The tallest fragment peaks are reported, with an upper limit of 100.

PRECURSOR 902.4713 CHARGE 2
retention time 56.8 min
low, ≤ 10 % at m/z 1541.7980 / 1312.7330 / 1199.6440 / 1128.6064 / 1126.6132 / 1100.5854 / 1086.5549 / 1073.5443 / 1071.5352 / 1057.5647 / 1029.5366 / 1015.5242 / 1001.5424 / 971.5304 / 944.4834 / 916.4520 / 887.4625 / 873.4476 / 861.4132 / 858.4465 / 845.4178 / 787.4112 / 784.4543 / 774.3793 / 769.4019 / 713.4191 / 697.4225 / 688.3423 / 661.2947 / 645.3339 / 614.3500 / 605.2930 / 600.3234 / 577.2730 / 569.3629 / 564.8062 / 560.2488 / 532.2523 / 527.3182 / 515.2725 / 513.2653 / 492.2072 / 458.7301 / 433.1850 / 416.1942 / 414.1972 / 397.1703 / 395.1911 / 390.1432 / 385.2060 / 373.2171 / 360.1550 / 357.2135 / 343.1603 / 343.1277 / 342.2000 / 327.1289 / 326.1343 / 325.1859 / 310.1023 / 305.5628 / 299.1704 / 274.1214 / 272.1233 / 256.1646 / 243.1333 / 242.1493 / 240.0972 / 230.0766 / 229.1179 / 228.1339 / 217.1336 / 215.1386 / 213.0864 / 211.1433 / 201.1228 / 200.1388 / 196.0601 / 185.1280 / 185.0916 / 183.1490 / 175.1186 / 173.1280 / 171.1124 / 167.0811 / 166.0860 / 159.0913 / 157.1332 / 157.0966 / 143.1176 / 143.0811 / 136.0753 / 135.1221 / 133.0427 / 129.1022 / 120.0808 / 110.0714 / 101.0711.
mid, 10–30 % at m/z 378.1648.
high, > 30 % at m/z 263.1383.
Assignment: AAIC[Carbamidomethyl]SGKVEIVAINDPF
Probability correct: 99%
Elemental formula: C80H130N20O25S
Calculated mass: 1802.9237 Da
Precursor neutral mass: 1802.928 Da
Cleavage: one end was not made by the enzyme
Residues whose order the peaks leave open: S5-G6
Fragment annotation: 120.0808 (Imm-F), 133.0427 (Imm-C(cam)), 143.0811 (b2), 143.1176 (int VA-CO), 157.1332 (int AI-CO), 166.0860 (y1), 171.1124 (int VA), 185.0916 (int DP-CO), 185.1280 (int AI), 200.1388 (int IN-CO), 201.1228 (int VE-CO), 213.0864 (int DP), 215.1386 (int EI-CO), 228.1339 (int IN), 229.1179 (int VE), 230.0766 (int ND), 243.1333 (int EI), 256.1646 (b3), 263.1383 (y2), 274.1214 (int IC[Carbamidomethyl]), 299.1704 (int AIN), 327.1289 (int NDP), 342.2000 (int VEI), 343.1603 (int IND), 357.2135 (int KVE), 360.1550 (y3-H2O), 378.1648 (y3), 385.2060 (b8-H2O++), 414.1972 (int AIND), 416.1942 (b4), 433.1850 (int C[Carbamidomethyl]SGK), 458.7301 (b9++), 492.2072 (y4), 515.2725 (b10++), 532.2523 (a6), 560.2488 (b6), 564.8062 (b11++), 600.3234 (b12++), 605.2930 (y5), 688.3423 (b7), 769.4019 (b8-H2O), 787.4112 (b8), 916.4520 (b9), 1001.5424 (a10), 1029.5366 (b10), 1128.6064 (b11), 1199.6440 (b12), 1312.7330 (b13), 1541.7980 (b15)

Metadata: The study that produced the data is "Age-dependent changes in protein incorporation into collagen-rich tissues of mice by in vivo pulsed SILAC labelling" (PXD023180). The sample comes from Mus musculus. Recorded for this sample: treatment: pulsed SILAC heavy lysine diet. The proteins had been digested by trypsin. Ions fragmented via HCD.